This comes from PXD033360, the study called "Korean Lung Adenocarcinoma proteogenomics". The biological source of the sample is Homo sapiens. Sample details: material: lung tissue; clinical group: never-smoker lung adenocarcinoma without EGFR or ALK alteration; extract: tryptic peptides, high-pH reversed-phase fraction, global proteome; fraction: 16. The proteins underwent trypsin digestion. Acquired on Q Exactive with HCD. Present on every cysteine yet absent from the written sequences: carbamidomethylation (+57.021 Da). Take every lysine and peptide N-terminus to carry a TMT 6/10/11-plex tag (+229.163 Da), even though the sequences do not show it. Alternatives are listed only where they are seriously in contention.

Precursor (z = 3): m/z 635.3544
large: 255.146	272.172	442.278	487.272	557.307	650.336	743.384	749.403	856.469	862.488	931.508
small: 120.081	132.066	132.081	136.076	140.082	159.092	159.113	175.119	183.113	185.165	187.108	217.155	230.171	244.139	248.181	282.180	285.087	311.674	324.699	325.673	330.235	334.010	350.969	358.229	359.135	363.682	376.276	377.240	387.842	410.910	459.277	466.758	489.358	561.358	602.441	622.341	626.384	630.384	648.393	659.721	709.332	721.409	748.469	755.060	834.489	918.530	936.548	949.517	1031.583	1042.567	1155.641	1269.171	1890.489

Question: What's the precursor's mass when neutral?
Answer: 1903.041 Da, calculated as (m/z − 1.00728) × 3.

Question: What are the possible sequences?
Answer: QEYVLSVLWDGLPR (confidence 99%)

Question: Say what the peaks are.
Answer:
y_1+	175.119
y_2+	272.172
y_4+	442.278
y_5+	557.307
y_6+	743.384
y_7+	856.469
y_9+	1042.567
b_1+	358.229
b_2+	487.272
b_3+	650.336
b_4+	749.403
b_5+	862.488
b_6+	949.517
y_2-NH3+	255.146
y_6-NH3++	363.682
b_6-H2O+	931.508
a_1+	330.235
a_2+	459.277
a_3+	622.341
a_4+	721.409
a_5+	834.489
internal SV-CO	159.113
internal SV	187.108
internal WDG	359.135
Y immonium	136.076
W immonium	159.092
tag ion	230.171